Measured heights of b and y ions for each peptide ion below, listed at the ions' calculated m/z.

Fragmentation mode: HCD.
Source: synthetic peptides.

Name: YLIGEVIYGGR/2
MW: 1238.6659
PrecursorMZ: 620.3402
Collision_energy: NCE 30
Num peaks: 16
175.119 2 y1
232.140 1 y2
277.155 61 b2
289.162 7 y3
390.239 3 b3
447.260 1 b4
452.225 17 y4
482.267 3 y9²⁺
565.309 25 y5
576.303 2 b5
664.378 26 y6
675.371 2 b6
793.420 14 y7
850.442 100 y8
963.526 84 y9
1076.610 5 y10

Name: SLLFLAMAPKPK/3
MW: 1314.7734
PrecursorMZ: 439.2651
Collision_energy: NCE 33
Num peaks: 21
147.113 7 y1
201.123 63 b2
235.160 7 y4²⁺
244.166 60 y2
270.679 2 y5²⁺
314.207 12 b3
336.199 5 y6²⁺
371.718 5 y7²⁺
372.261 7 y3
428.260 9 y8²⁺
461.276 3 b4
469.313 70 y4
501.794 5 y9²⁺
540.350 46 y5
558.336 2 y10²⁺
574.360 1 b5
645.397 2 b6
671.391 57 y6
742.428 100 y7
855.512 53 y8
1002.581 7 y9

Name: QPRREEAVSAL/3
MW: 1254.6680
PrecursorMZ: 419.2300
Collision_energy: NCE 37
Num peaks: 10
132.102 100 y1
203.139 13 y2
269.664 3 b4²⁺
334.185 8 b5²⁺
398.707 63 b6²⁺
434.225 51 b7²⁺
483.759 35 b8²⁺
527.275 81 b9²⁺
562.794 10 b10²⁺
867.443 3 b7

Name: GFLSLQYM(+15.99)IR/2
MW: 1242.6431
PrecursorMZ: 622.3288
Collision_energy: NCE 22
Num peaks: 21
175.119 11 y1
205.097 46 b2
288.203 14 y2
318.181 45 b3
363.684 3 y5²⁺
405.213 29 b4
420.226 9 y6²⁺
435.238 17 y3
463.742 12 y7²⁺
518.297 15 b5
520.284 70 y8²⁺
593.818 8 y9²⁺
598.302 66 y4
646.356 11 b6
726.360 89 y5
809.419 4 b7
839.444 44 y6
926.476 100 y7
956.455 4 b8
1039.560 17 y8
1069.539 3 b9